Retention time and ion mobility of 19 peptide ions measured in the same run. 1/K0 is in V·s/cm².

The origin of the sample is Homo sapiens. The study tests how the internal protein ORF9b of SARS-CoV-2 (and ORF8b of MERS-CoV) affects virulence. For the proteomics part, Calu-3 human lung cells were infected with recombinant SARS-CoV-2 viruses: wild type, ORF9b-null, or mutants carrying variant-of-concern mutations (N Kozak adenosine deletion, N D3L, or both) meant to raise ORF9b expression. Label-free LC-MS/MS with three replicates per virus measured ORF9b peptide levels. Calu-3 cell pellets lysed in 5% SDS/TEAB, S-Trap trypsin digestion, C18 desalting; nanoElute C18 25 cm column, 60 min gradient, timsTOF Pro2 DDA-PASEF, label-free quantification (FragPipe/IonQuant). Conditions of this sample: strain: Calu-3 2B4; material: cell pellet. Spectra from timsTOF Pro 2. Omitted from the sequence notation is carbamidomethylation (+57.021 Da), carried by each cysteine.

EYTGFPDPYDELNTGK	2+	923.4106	41.9	1.114
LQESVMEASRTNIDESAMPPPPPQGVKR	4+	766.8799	48.5	0.977
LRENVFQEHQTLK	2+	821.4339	19.9	1.051
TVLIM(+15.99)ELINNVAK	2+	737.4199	48.9	1.029
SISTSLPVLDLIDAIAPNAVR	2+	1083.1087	58.5	1.225
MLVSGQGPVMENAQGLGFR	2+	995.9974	41.8	1.168
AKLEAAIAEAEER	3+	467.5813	25.6	0.786
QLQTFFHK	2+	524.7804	23.3	0.854
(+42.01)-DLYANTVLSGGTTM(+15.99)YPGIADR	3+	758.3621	42.3	0.915
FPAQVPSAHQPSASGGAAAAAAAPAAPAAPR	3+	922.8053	30.5	0.990
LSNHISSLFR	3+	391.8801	28.6	0.743
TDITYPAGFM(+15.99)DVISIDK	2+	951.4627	46.3	1.151
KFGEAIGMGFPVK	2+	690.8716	36.9	0.979
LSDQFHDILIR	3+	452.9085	36.3	0.771
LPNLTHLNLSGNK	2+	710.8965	33.6	0.985
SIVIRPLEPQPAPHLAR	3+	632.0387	32.1	0.924
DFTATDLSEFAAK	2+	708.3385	42.2	0.982
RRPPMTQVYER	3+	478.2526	13.2	0.783
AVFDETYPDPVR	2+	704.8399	36.2	0.985